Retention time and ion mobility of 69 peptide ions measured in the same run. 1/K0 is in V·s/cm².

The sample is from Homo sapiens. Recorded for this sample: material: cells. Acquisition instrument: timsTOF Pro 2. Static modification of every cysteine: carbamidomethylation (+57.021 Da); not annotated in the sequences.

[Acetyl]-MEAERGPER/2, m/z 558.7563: 38.0 min, 1/K0 0.825
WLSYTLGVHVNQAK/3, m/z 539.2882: 74.8 min, 1/K0 0.736
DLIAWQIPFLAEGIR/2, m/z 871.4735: 115.4 min, 1/K0 1.060
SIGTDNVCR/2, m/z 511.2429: 34.8 min, 1/K0 0.803
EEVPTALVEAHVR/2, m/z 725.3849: 64.2 min, 1/K0 0.995
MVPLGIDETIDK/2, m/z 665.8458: 79.8 min, 1/K0 0.920
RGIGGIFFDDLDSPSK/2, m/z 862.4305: 90.7 min, 1/K0 1.063
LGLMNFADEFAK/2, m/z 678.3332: 100.2 min, 1/K0 0.957
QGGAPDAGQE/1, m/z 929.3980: 13.7 min, 1/K0 1.270
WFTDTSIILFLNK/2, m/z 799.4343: 110.9 min, 1/K0 1.030
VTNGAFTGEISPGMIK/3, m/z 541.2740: 78.7 min, 1/K0 0.831
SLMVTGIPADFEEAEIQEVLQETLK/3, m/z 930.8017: 117.6 min, 1/K0 1.084
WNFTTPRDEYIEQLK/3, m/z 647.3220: 86.4 min, 1/K0 0.833
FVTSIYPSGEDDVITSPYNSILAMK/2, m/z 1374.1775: 106.9 min, 1/K0 1.344
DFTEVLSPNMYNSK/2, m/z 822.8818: 88.9 min, 1/K0 1.017
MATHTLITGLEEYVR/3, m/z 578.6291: 90.2 min, 1/K0 0.836
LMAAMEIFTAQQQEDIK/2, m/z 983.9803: 95.7 min, 1/K0 1.126
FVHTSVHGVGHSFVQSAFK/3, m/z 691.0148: 62.4 min, 1/K0 0.927
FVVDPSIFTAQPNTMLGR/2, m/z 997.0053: 102.8 min, 1/K0 1.123
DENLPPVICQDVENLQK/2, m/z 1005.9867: 93.9 min, 1/K0 1.126
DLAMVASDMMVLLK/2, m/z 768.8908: 115.1 min, 1/K0 1.022
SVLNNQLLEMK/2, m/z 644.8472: 78.3 min, 1/K0 0.937
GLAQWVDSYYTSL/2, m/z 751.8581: 111.0 min, 1/K0 0.990
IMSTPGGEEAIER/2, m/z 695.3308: 52.6 min, 1/K0 0.933
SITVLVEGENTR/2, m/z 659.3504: 61.5 min, 1/K0 0.915
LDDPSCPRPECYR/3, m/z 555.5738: 44.8 min, 1/K0 0.821
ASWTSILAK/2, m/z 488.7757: 74.8 min, 1/K0 0.802
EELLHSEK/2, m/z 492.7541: 14.1 min, 1/K0 0.834
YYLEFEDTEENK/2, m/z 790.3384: 73.2 min, 1/K0 0.990
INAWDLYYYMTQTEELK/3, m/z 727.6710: 111.4 min, 1/K0 0.947
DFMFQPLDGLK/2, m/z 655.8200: 100.8 min, 1/K0 0.926
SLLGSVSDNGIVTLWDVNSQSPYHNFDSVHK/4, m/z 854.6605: 102.4 min, 1/K0 0.978
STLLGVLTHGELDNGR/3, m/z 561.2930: 88.8 min, 1/K0 0.844
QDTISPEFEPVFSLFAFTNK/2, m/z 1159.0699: 115.5 min, 1/K0 1.225
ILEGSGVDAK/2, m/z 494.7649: 39.3 min, 1/K0 0.815
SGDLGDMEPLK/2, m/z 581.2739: 63.1 min, 1/K0 0.872
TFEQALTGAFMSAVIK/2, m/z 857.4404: 109.3 min, 1/K0 1.147
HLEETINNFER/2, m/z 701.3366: 52.9 min, 1/K0 0.944
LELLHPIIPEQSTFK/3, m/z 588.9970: 90.1 min, 1/K0 0.818
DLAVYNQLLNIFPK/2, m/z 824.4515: 111.9 min, 1/K0 1.051
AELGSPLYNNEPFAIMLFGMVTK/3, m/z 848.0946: 118.3 min, 1/K0 1.060
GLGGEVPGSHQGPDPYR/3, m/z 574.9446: 50.8 min, 1/K0 0.817
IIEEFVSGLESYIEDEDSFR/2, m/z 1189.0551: 115.1 min, 1/K0 1.211
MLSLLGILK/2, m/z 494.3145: 102.8 min, 1/K0 0.827
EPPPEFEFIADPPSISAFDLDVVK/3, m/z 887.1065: 113.4 min, 1/K0 1.061
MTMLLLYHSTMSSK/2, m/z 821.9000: 80.4 min, 1/K0 1.084
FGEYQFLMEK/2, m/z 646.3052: 85.4 min, 1/K0 0.933
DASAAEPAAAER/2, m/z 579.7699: 33.8 min, 1/K0 0.858
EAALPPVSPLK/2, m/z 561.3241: 66.8 min, 1/K0 0.870
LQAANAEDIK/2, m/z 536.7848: 40.2 min, 1/K0 0.849
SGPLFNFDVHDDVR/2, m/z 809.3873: 83.2 min, 1/K0 1.014
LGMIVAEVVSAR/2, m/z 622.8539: 86.1 min, 1/K0 0.933
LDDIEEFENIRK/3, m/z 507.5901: 71.3 min, 1/K0 0.794
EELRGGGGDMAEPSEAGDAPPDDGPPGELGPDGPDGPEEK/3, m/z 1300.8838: 73.2 min, 1/K0 1.085
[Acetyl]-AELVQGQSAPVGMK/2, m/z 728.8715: 79.4 min, 1/K0 0.998
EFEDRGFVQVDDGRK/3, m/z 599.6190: 52.1 min, 1/K0 0.852
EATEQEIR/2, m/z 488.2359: 14.2 min, 1/K0 0.784
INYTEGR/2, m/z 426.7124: 32.4 min, 1/K0 0.744
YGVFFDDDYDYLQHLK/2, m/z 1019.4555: 99.4 min, 1/K0 1.150
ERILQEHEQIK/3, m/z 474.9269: 37.0 min, 1/K0 0.751
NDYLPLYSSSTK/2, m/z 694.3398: 69.5 min, 1/K0 0.943
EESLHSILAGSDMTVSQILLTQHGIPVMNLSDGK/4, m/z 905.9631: 109.2 min, 1/K0 1.020
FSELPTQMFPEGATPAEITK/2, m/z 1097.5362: 96.0 min, 1/K0 1.221
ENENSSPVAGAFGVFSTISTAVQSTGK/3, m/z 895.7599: 111.2 min, 1/K0 1.072
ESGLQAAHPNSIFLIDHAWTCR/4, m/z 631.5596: 89.3 min, 1/K0 0.921
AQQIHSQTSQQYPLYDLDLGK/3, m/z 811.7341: 79.3 min, 1/K0 0.940
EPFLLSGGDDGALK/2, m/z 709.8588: 82.8 min, 1/K0 0.959
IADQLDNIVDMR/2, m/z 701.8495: 85.7 min, 1/K0 0.973
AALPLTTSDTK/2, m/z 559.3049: 49.7 min, 1/K0 0.837